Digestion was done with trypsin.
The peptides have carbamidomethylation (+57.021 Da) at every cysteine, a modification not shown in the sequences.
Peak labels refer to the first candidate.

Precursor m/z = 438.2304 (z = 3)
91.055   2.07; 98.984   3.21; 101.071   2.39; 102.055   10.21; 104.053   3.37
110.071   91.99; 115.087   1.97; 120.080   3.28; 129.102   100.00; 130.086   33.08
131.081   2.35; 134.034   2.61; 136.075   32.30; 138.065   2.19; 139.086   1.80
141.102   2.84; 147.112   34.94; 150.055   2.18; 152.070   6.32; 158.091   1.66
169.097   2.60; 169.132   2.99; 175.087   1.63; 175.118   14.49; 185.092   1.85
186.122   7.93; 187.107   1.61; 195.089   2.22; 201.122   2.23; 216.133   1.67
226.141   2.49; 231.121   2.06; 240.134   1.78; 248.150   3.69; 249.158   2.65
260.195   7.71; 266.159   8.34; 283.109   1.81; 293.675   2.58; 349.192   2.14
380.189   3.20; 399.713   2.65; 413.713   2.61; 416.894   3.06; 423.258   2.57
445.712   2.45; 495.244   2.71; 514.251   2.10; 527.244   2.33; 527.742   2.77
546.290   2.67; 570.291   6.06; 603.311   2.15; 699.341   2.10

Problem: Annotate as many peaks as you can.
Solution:
147.112	y(1)
260.195	y(2)
423.258	y(3)
570.291	y(4)
699.341	y(5)
266.159	b(2)
226.141	b(4)^2
445.712	b(7)^2
527.244	b(8)^2
129.102	y(1)-H2O
130.086	y(1)-NH3
248.150	b(2)-H2O
416.894	p-CH4SO^3
186.122	int(KG)
102.055	immonium E
104.053	immonium M
110.071	immonium H
136.075	immonium Y
527.742	b(8)^2+i

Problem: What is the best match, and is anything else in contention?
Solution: HKGKYEM(ox)YLK
Match probability: 99%

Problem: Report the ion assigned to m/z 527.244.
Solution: m/z 527.244 is identified as b(8)^2, representing the first 8 residues (HKGKYEMY), charge 2+.

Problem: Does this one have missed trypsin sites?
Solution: Missed sites: 2, after K2 and K4.

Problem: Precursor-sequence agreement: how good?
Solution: m/z calculated: 438.2288. Resulting error: +3.7 ppm.